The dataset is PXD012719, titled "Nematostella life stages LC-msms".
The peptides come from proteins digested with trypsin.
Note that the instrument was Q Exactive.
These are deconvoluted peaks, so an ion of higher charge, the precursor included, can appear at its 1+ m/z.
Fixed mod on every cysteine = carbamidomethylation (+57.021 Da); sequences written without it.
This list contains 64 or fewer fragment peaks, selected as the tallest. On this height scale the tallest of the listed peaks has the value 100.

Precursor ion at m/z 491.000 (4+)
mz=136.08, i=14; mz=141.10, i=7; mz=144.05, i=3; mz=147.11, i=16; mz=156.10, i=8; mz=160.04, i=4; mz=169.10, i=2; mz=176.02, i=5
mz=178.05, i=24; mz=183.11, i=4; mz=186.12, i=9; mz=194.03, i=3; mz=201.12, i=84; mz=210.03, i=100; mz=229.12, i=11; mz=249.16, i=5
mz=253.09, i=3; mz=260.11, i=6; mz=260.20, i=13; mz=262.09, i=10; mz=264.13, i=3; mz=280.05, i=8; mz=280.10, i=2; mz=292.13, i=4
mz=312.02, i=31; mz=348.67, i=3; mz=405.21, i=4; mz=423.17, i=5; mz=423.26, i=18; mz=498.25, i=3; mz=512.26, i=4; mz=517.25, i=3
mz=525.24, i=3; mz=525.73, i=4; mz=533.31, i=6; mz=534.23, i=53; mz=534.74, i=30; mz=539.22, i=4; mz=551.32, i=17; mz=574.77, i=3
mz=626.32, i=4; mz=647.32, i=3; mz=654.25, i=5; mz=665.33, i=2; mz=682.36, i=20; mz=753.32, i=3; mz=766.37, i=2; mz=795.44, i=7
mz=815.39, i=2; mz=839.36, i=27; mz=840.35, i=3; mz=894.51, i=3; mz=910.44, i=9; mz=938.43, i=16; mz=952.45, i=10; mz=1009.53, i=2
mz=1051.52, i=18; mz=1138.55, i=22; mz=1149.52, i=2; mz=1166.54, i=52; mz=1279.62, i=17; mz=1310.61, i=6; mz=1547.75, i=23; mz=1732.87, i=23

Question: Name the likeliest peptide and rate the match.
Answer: DIGKDSQAHDVLMQYLK, probability 0.99

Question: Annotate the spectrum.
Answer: {"imm. Y": 136.08, "y1": 147.11, "internal GK": 186.12, "a2": 201.12, "b2": 229.12, "internal HD": 253.09, "internal MQ": 260.11, "y2": 260.20, "internal QY-CO": 264.13, "internal QY": 292.13, "internal QYL": 405.21, "internal MQY": 423.17, "y3": 423.26, "b10-H2O++": 525.24, "b10-NH3++": 525.73, "y4-H2O": 533.31, "y4": 551.32, "b11-H2O++": 574.77, "y5-NH3": 665.33, "y5": 682.36, "y6": 795.44, "b8": 815.39, "y7": 894.51, "b9": 952.45, "y8": 1009.53, "a11": 1138.55, "b11-NH3": 1149.52, "b11": 1166.54, "b12": 1279.62, "y13": 1547.75, "y15": 1732.87}